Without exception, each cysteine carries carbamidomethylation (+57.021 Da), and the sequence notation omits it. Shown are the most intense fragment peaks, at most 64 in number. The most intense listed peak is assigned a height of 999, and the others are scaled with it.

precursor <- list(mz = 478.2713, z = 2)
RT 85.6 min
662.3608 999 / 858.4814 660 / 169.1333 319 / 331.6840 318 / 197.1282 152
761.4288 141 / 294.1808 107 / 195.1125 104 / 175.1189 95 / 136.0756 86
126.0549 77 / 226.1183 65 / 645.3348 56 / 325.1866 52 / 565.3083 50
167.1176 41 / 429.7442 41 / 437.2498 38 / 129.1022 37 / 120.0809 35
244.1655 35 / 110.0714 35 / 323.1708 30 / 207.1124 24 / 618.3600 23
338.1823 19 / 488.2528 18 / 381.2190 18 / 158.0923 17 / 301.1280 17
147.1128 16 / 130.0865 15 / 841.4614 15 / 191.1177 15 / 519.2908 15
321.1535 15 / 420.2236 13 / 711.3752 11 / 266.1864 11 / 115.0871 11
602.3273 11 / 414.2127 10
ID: PPVPQVYR, 99%
Mods: none | Molecular formula: C45H70N12O11 | Theoretical neutral mass: 954.5287 Da | Explained intensity: 91% | Bond coverage: 7 of 7 | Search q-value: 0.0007 | Organism: Mus musculus
Explained peaks: 136.0756 = imm(Y), 158.0923 = y1-NH3, 167.1176 = a2, 169.1333 = int(PV-CO), 175.1189 = y1, 195.1125 = b2, 197.1282 = int(PV), 226.1183 = int(PQ), 266.1864 = a3, 294.1808 = b3, 321.1535 = y2-NH3, 323.1708 = y5-NH3++, 325.1866 = int(VPQ), 331.6840 = y5++, 338.1823 = y2, 381.2190 = y6++, 420.2236 = y3-NH3, 429.7442 = y7++, 437.2498 = y3, 488.2528 = int(PQVY), 519.2908 = b5, 565.3083 = y4, 618.3600 = b6, 645.3348 = y5-NH3, 662.3608 = y5, 761.4288 = y6, 841.4614 = y7-NH3, 858.4814 = y7

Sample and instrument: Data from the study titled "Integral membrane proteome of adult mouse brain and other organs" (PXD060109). The sample comes from Mus musculus. Sample conditions: genotype: wild type; material: kidney; extract: integral membrane fraction (carbonate-extracted); time: adult. Protein digestion was performed with trypsin.